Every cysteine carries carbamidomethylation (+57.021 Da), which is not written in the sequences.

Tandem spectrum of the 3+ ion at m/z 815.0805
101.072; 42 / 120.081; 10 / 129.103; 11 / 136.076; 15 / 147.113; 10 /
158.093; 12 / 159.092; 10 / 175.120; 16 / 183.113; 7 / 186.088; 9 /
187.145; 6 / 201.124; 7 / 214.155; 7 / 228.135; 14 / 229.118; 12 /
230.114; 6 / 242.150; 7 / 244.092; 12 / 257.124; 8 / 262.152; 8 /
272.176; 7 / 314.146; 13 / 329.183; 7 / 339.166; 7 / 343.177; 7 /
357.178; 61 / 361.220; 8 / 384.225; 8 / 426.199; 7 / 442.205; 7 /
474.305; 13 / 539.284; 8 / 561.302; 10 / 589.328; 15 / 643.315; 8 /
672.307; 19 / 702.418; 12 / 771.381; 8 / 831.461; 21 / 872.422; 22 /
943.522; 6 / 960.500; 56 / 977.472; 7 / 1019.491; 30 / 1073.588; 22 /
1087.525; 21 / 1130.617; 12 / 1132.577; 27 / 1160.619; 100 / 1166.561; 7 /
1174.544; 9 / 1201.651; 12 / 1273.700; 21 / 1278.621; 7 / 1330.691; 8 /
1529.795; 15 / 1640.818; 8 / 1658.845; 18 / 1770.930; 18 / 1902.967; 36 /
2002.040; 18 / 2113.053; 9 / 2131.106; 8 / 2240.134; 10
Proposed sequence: NAQQVMLQ[Deamidated]AQEATQQLVEKER
Certainty: leaning
Competing matches: NAQQVMLQAQEATQQLVEKER via the M+1 peak, doubtful
Deamidation and a 13C precursor both add about 1 Da.
Source protein: Kinesin-like protein (Tb10.61.1750, Q388B7)
Measured neutral mass: 2442.220 Da
Fragment annotation for the first candidate:
- imm Q, 101.072
- a2+, 158.093
- y1+, 175.120
- b2+, 186.088
- b3+, 314.146
- b4+, 442.205
- y4+, 561.302
- b6+, 672.307
- y9+, 1130.617
- y10+, 1201.651
- y11+, 1330.691
- y13+, 1529.795
- y14-H2O+, 1640.818
- y14+, 1658.845
- y16+, 1902.967
- y17+, 2002.040
- y18-NH3+, 2113.053
- y19-H2O+, 2240.134

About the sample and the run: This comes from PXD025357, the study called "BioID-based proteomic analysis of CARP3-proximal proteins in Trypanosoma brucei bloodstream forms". The sample is from Trypanosoma brucei. The sample: material: cells; time: bloodstream form. Digest: trypsin. Instrument of acquisition: Q Exactive. Processing: isotope clusters collapsed and converted to charge 1; other peaks left as measured.